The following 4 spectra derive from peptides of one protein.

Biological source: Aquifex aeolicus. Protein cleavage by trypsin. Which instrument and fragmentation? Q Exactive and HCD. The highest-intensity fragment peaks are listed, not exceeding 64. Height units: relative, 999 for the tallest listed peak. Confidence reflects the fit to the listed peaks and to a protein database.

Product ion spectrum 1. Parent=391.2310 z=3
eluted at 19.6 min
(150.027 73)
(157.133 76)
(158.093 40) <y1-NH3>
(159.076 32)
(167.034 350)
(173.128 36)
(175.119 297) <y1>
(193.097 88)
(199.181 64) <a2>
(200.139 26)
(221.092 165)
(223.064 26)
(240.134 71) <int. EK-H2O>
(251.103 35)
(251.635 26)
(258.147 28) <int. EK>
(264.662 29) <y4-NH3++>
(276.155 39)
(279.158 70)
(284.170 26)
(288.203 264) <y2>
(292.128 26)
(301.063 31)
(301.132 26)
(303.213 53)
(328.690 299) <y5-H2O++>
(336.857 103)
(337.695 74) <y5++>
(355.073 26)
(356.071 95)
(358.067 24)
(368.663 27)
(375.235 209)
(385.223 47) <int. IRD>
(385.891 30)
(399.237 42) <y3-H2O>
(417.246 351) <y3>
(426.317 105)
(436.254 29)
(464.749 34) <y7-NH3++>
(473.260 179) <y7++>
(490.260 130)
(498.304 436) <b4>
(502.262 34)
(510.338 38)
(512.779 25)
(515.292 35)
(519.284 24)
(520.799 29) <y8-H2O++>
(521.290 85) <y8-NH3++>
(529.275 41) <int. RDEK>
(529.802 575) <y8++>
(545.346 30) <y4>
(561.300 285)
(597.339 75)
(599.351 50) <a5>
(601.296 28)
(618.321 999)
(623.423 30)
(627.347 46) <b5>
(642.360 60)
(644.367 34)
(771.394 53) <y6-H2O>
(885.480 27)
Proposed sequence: IIRDEKELR - high, 99%
Likely interfering peptide: YGADTVR (2+), giving 221.09 b2, 292.13 b3, 375.24 y3, 490.26 y4, 561.30 y5, 618.32 y6

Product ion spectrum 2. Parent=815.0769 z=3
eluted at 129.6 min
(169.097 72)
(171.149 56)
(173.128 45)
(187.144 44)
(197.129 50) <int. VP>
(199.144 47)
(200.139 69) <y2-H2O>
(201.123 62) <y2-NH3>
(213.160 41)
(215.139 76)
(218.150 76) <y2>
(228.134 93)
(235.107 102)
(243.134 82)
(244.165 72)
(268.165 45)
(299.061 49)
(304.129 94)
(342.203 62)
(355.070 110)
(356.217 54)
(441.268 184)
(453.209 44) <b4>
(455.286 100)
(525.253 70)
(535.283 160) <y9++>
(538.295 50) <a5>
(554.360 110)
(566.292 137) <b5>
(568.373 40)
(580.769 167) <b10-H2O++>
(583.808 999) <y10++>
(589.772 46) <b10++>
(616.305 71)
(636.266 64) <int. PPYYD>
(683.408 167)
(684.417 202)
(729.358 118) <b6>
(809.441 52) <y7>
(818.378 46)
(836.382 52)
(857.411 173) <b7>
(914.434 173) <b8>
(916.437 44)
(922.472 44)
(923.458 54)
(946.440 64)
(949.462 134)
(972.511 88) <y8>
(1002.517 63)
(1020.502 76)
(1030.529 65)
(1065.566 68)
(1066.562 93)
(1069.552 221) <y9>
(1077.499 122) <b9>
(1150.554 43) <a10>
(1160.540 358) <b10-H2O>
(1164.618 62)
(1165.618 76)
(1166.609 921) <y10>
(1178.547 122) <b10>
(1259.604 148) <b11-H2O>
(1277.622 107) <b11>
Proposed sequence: VDTHLYQGYTVPPYYDSLLAK - high, 99%

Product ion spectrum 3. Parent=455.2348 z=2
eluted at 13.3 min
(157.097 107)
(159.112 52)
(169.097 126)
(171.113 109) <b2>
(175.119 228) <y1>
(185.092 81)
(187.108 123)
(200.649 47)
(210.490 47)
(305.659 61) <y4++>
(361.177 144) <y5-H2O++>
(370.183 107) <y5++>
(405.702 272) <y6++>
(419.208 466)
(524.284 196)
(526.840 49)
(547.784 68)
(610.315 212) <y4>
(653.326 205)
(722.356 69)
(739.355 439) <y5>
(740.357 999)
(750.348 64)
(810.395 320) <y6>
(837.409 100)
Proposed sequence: VAEFC(+57.02)KR - high, 98%

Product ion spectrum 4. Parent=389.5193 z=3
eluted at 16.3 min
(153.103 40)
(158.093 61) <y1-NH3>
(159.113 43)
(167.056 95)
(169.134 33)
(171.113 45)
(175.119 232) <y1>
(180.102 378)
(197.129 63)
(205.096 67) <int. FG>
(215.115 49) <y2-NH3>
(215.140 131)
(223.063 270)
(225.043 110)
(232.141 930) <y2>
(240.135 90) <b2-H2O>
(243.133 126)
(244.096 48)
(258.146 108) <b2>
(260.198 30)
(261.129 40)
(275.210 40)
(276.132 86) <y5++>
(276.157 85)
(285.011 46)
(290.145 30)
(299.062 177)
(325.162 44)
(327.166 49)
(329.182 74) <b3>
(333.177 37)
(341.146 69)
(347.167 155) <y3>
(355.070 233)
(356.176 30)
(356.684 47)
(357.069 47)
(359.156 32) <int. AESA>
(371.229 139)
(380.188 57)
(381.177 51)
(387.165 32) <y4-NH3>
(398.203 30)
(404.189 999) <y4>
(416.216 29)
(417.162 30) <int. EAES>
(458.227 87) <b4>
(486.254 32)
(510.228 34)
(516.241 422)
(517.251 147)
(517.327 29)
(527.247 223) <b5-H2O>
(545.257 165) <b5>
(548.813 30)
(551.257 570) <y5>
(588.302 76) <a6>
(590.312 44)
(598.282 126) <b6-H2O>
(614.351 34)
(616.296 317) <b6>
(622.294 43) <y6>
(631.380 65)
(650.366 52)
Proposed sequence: KEAESAFGDGR - high, 99%

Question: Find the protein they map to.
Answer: Biotin carboxylase (accC1, O67580).

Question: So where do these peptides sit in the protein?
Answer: IIRDEKELR (169-177), KEAESAFGDGR (185-195), VAEFCKR (258-264), VDTHLYQGYTVPPYYDSLLAK (364-384).

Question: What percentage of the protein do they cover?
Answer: 11%, that is 48 of 444 residues.